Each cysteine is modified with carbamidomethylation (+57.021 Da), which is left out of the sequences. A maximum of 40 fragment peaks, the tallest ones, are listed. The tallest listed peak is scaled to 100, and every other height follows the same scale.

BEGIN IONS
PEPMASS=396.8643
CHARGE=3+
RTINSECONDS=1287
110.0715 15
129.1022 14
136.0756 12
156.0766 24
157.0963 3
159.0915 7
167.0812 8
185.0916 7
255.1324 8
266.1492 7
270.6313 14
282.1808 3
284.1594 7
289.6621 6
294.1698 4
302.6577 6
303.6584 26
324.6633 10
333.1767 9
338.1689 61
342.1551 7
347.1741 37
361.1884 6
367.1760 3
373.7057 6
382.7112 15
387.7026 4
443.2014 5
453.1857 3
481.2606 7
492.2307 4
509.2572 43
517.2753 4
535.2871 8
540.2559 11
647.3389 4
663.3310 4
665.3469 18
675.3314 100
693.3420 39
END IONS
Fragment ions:
- 156.0766: y1 +H
- 342.1551: y2 +W
- 443.2014: y3 +T
- 540.2559: y4 +P
- 270.6313: y4^2
- 535.2871: b4
- 517.2753: b4-H2O
- 110.0715: imm(H)
- 136.0756: imm(Y)
- 159.0915: imm(W)
Candidate sequences:
  DKKYNPTWH, probability 0.99
Mods: none
Theoretical neutral mass: 1187.5724 Da
Share of listed intensity explained: 18%
Bonds covered: 5 of 8
Observed mass: 1187.571 Da
Cleavage: one end was not made by the enzyme
Order taken from the database: D1-Y4

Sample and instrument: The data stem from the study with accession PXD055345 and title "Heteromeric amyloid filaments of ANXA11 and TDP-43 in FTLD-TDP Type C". Organism(s): Homo sapiens. Proteolysis was carried out with chymotrypsin. MS/MS on Q Exactive Plus, fragmentation by HCD.